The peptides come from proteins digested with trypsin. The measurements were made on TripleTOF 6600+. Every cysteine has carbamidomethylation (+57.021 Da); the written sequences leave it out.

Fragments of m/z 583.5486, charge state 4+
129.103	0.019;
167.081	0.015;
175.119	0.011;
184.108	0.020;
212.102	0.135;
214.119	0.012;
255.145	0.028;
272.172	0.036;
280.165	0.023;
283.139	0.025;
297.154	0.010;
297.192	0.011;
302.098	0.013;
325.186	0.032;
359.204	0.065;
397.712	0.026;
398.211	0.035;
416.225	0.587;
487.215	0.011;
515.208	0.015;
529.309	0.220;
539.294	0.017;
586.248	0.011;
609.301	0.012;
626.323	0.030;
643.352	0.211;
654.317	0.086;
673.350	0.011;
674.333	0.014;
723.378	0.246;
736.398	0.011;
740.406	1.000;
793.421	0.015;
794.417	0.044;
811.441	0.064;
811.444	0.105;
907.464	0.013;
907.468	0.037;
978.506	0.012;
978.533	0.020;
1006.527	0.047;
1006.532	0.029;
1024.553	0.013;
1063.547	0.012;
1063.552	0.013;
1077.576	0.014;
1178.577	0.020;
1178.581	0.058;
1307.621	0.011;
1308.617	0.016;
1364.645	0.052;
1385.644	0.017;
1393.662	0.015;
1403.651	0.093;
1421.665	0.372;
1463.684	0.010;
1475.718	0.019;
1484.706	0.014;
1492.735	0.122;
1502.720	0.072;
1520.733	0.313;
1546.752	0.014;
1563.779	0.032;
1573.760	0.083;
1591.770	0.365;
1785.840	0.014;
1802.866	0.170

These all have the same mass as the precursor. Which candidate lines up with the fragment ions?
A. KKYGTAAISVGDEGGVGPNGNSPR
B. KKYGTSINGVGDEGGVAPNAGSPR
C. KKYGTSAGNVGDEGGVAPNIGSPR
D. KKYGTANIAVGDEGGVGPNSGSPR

Option: C; peptide: KKYGTSAGNVGDEGGVAPNIGSPR.

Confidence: confident, 99%
Assigned peaks:
740.41 → y7
416.23 → y4
1421.67 → b15
1591.77 → b17
1520.73 → b16
723.38 → y7-NH3
529.31 → y5
643.35 → y6
1802.87 → b19
212.10 → int. PN
1492.74 → a16
1403.65 → b15-H2O
654.32 → b13 2+
1573.76 → b17-H2O
1502.72 → b16-H2O
359.20 → y3
811.44 → y8
1178.58 → b12
1364.65 → b14
794.42 → y8-NH3
272.17 → y2
398.21 → y4-H2O
1563.78 → a17
325.19 → int. PNI
626.32 → y6-NH3
1006.53 → b10
255.15 → y2-NH3
397.71 → y8-NH3 2+
283.14 → int. APN
978.53 → a10
184.11 → int. PN-CO
129.10 → b2 2+
1308.62 → y14-NH3
793.42 → b8
1393.66 → a15
1785.84 → b19-NH3
1063.55 → b11
907.46 → b9
302.10 → int. GDE
1024.55 → y11
214.12 → int. NV
175.12 → y1
736.40 → b7
1307.62 → b13